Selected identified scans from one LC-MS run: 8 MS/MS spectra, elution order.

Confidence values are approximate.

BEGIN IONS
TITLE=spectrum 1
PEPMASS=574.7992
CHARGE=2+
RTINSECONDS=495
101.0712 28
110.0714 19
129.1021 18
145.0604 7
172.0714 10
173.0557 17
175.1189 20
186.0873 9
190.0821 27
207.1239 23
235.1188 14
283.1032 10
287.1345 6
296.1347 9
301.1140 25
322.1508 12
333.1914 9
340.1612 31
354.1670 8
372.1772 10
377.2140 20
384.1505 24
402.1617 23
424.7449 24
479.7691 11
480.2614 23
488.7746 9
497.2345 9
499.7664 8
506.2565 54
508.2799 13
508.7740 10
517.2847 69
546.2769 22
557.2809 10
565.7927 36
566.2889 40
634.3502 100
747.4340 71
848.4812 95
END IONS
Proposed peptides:
1. DGQTLKETTR 99%
Assignments:
m/z 101.0712: Q immonium
m/z 145.0604: a2
m/z 173.0557: b2
m/z 175.1189: y1
m/z 186.0873: GQ internal
m/z 283.1032: b3-H2O
m/z 287.1345: GQT internal
m/z 301.1140: b3
m/z 377.2140: y3
m/z 384.1505: b4-H2O
m/z 402.1617: b4
m/z 424.7449: y7^2+
m/z 479.7691: y8-H2O^2+
m/z 480.2614: y8-NH3^2+
m/z 488.7746: y8^2+
m/z 497.2345: b5-H2O
m/z 506.2565: y4
m/z 508.2799: y9-H2O^2+
m/z 508.7740: y9-NH3^2+
m/z 517.2847: y9^2+
m/z 565.7927: parent-H2O^2+
m/z 566.2889: parent-NH3^2+
m/z 634.3502: y5
m/z 747.4340: y6
m/z 848.4812: y7

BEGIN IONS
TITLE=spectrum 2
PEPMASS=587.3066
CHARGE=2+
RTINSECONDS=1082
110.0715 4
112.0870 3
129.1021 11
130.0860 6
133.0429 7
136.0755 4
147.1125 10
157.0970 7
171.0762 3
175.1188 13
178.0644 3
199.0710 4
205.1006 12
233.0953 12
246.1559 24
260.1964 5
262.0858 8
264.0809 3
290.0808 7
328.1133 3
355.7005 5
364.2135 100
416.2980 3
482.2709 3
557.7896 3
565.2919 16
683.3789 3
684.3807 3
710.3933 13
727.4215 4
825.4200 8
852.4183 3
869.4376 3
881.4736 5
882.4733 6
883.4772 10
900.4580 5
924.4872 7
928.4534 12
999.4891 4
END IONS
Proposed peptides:
1. TMVDPVREAR 90%
Assignments:
m/z 112.0870: R-NH3 immonium
m/z 175.1188: y1
m/z 205.1006: a2
m/z 233.0953: b2
m/z 246.1559: y2
m/z 355.7005: y6-NH3^2+
m/z 364.2135: y6^2+
m/z 482.2709: PVRE internal
m/z 710.3933: y6-NH3
m/z 727.4215: y6
m/z 825.4200: y7-NH3
m/z 900.4580: a8
m/z 924.4872: y8-NH3
m/z 928.4534: b8
m/z 999.4891: b9

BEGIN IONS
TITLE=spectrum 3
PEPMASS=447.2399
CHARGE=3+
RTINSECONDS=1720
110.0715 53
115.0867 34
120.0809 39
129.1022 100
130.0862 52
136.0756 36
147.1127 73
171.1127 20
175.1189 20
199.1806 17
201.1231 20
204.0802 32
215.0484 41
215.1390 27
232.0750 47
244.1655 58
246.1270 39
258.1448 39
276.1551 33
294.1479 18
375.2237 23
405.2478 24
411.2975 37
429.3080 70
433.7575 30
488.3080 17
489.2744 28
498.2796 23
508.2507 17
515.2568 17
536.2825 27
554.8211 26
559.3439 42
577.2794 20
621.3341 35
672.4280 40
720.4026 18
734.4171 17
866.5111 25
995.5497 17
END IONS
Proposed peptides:
1. AC(cam)LEGHLAIVEK 99%
Assignments:
m/z 110.0715: H immonium
m/z 129.1022: y1-H2O
m/z 130.0862: y1-NH3
m/z 147.1127: y1
m/z 204.0802: a2
m/z 232.0750: b2
m/z 258.1448: y2-H2O
m/z 276.1551: y2
m/z 375.2237: y3
m/z 405.2478: y7^2+
m/z 433.7575: y8^2+
m/z 488.3080: y4
m/z 489.2744: y9-H2O^2+
m/z 498.2796: y9^2+
m/z 554.8211: y10^2+
m/z 559.3439: y5
m/z 672.4280: y6
m/z 866.5111: y8
m/z 995.5497: y9

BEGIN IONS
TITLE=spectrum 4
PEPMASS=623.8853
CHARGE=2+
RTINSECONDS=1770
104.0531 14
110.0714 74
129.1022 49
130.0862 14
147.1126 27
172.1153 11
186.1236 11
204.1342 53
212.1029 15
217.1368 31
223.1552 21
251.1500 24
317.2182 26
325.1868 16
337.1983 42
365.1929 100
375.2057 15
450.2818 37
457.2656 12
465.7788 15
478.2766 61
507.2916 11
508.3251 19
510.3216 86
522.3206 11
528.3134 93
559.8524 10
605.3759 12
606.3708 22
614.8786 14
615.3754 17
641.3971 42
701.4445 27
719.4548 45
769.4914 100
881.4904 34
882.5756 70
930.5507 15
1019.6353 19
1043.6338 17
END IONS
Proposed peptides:
1. AGVHIKLPNLGK 99%
Assignments:
m/z 110.0714: H immonium
m/z 129.1022: y1-H2O
m/z 130.0862: y1-NH3
m/z 147.1126: y1
m/z 186.1236: y2-H2O
m/z 204.1342: y2
m/z 212.1029: PN internal
m/z 223.1552: HI-CO internal
m/z 251.1500: HI internal
m/z 317.2182: y3
m/z 325.1868: LPN internal
m/z 337.1983: a4
m/z 365.1929: b4
m/z 450.2818: a5
m/z 457.2656: b9-NH3^2+
m/z 465.7788: b9^2+
m/z 478.2766: b5
m/z 510.3216: y9^2+
m/z 522.3206: b10^2+
m/z 528.3134: y5
m/z 559.8524: y10^2+
m/z 606.3708: b6
m/z 614.8786: parent-H2O^2+
m/z 615.3754: parent-NH3^2+
m/z 641.3971: y6
m/z 701.4445: b7-H2O
m/z 719.4548: b7
m/z 769.4914: y7
m/z 882.5756: y8
m/z 930.5507: b9
m/z 1019.6353: y9
m/z 1043.6338: b10

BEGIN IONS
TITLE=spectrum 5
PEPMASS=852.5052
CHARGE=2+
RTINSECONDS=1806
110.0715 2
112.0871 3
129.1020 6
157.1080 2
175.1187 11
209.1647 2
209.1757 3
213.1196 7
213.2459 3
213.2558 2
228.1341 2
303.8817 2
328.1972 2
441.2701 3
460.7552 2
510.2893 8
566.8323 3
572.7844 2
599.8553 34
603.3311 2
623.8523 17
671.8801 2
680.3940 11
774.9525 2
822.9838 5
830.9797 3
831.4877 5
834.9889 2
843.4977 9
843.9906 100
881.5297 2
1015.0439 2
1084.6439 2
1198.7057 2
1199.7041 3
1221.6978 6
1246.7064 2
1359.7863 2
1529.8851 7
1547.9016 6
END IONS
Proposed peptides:
1. RVVQHSNVVINLIGR 99%
Assignments:
m/z 110.0715: H immonium
m/z 112.0871: R-NH3 immonium
m/z 157.1080: y1-H2O
m/z 175.1187: y1
m/z 228.1341: VQ internal
m/z 328.1972: y3-NH3
m/z 460.7552: b8^2+
m/z 510.2893: b9^2+
m/z 566.8323: b10^2+
m/z 603.3311: b5-NH3
m/z 623.8523: b11^2+
m/z 671.8801: b12-NH3^2+
m/z 680.3940: b12^2+
m/z 843.4977: parent-H2O^2+
m/z 843.9906: parent-NH3^2+
m/z 1084.6439: y10
m/z 1221.6978: y11
m/z 1246.7064: b11
m/z 1359.7863: b12
m/z 1529.8851: b14
m/z 1547.9016: y14

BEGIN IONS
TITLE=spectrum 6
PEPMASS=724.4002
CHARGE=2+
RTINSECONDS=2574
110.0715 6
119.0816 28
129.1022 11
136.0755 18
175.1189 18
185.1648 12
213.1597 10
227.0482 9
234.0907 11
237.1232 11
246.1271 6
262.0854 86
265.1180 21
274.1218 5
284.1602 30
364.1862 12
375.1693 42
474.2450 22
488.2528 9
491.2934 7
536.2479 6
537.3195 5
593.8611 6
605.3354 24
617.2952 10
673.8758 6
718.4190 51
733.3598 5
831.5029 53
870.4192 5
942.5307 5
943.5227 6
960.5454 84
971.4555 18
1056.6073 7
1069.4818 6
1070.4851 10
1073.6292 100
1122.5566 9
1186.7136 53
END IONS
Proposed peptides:
1. TC(cam)ILEILNSTKR 99%
Assignments:
m/z 175.1189: y1
m/z 234.0907: a2
m/z 246.1271: C(cam)I-CO internal
m/z 262.0854: b2
m/z 274.1218: C(cam)I internal
m/z 375.1693: b3
m/z 488.2528: b4
m/z 491.2934: y4
m/z 537.3195: y9^2+
m/z 593.8611: y10^2+
m/z 605.3354: y5
m/z 617.2952: b5
m/z 673.8758: y11^2+
m/z 718.4190: y6
m/z 831.5029: y7
m/z 942.5307: y8-H2O
m/z 943.5227: y8-NH3
m/z 960.5454: y8
m/z 1056.6073: y9-NH3
m/z 1073.6292: y9
m/z 1186.7136: y10

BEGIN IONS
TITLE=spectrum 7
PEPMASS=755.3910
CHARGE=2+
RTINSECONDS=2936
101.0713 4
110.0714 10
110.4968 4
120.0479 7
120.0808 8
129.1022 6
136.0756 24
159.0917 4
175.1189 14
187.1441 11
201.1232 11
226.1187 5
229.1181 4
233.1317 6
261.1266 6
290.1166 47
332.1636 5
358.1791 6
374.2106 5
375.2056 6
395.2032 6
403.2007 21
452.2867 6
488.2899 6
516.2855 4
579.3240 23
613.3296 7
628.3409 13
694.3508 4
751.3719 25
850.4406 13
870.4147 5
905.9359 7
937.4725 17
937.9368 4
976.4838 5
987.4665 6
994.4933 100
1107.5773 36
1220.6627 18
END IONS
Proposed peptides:
1. AAM(ox)LLGSVGDALGYR 99%
Assignments:
m/z 136.0756: Y immonium
m/z 175.1189: y1
m/z 226.1187: b3-CH4SO
m/z 233.1317: M(ox)L-CO internal
m/z 261.1266: M(ox)L internal
m/z 290.1166: b3
m/z 332.1636: AM(ox)L internal
m/z 374.2106: M(ox)LL internal
m/z 375.2056: a4
m/z 395.2032: y3
m/z 403.2007: b4
m/z 452.2867: b5-CH4SO
m/z 488.2899: a5
m/z 516.2855: b5
m/z 579.3240: y5
m/z 694.3508: y6
m/z 751.3719: y7
m/z 850.4406: y8
m/z 937.4725: y9
m/z 976.4838: y10-H2O
m/z 994.4933: y10
m/z 1107.5773: y11
m/z 1220.6627: y12

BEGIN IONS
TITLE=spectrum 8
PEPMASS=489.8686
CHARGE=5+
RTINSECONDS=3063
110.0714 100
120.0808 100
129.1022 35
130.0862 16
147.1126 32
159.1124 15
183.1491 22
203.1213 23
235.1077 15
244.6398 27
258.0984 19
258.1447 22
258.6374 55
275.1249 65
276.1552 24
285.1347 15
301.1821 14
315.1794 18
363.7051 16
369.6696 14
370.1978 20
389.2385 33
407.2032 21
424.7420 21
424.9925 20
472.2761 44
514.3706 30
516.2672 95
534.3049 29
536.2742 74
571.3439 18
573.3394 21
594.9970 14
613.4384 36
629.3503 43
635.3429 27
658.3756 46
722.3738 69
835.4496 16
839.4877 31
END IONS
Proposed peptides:
1. HHLQIPIHFPKDFLSVM(ox)LEK 99%
Assignments:
m/z 110.0714: H immonium
m/z 120.0808: F immonium
m/z 129.1022: y1-H2O
m/z 130.0862: y1-NH3
m/z 147.1126: y1
m/z 258.1447: y2-H2O
m/z 258.6374: b4^2+
m/z 275.1249: b2
m/z 276.1552: y2
m/z 285.1347: HF internal
m/z 315.1794: b5^2+
m/z 363.7051: b6^2+
m/z 370.1978: b3-H2O
m/z 389.2385: y3
m/z 472.2761: y4-CH4SO
m/z 516.2672: b4
m/z 536.2742: y4
m/z 571.3439: y5-CH4SO
m/z 629.3503: b5
m/z 635.3429: y5
m/z 658.3756: y6-CH4SO
m/z 722.3738: y6
m/z 839.4877: b7

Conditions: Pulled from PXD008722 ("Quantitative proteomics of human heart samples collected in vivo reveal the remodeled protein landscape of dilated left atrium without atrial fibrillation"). The sample analysed here came from Homo sapiens. The peptides result from digestion with trypsin. The measurements used Q Exactive as the mass spectrometer and HCD for fragmentation.